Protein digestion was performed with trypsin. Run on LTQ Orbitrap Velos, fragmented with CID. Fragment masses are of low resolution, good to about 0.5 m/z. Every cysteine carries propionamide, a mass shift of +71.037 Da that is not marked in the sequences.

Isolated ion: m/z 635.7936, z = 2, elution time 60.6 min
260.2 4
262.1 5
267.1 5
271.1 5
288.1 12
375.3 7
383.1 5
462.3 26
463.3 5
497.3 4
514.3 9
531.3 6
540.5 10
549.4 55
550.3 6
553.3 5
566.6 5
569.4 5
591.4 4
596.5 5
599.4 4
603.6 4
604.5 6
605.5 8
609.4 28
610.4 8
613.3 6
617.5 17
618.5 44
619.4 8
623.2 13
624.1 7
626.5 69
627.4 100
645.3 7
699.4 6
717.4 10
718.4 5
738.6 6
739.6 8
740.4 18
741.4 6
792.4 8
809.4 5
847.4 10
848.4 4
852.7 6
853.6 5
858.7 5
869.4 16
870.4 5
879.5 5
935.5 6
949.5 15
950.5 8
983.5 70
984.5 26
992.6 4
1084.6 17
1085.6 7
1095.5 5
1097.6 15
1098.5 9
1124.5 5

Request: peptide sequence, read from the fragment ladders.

The precursor sits at m/z 635.7936 with charge 2+, so the neutral mass is 1269.573 Da.

Beginning at water plus a proton (19.018), read the y ions from the C-terminus:
y2 262.1: +243.1 = possibly D + K/Q, or E + N, or G + W, or R + S (order not shown)
y3 375.3: +113.2 = L/I
y4 462.3: +87.0 = S
y5 609.4: +147.1 = F
y6 740.4: +131.0 = M
y7 869.4: +129.0 = E
y8 983.5: +114.1 = N
y9 1084.6: +101.1 = T
Gap between the last y ion and the whole peptide (MH+): 186.0 = W

Here is the b series, read from the N-terminus and starting from a proton (1.007):
b2 288.1: +287.1 = possibly C(+71.04) + L/I, or M + R, or T + W (order not shown)
b4 531.3: +243.2 = possibly D + K/Q, or E + N, or G + W, or R + S (order not shown)
b6 809.4: +278.1 = possibly D + Y, or F + M, or M + M(+15.99) (order not shown)
b(n) 1124.5: +315.1 = possibly E + W (order not shown)
The last b ion falls 128.1 short of MH+ minus water, which corresponds to K/Q

b 1124.5 plus y 262.1 differs from the neutral mass plus two protons by 115.0 = D

Peptide match WTNEMFSLDK; calc. mass 1269.570 Da. These steps cannot tell L from I or K from Q.

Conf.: confident
Identified fragments:
260.2: a2
262.1: y2
288.1: b2
375.3: y3
462.3: y4
463.3: y4 iso1
514.3: b4-NH3
531.3: b4
591.4: y5-H2O
609.4: y5
610.4: y5 iso1
626.5: parent-H2O^2
645.3: b5-NH3
740.4: y6
741.4: y6 iso1
792.4: b6-NH3
809.4: b6
869.4: y7
870.4: y7 iso1
983.5: y8
984.5: y8 iso1
1084.6: y9
1085.6: y9 iso1
1124.5: b9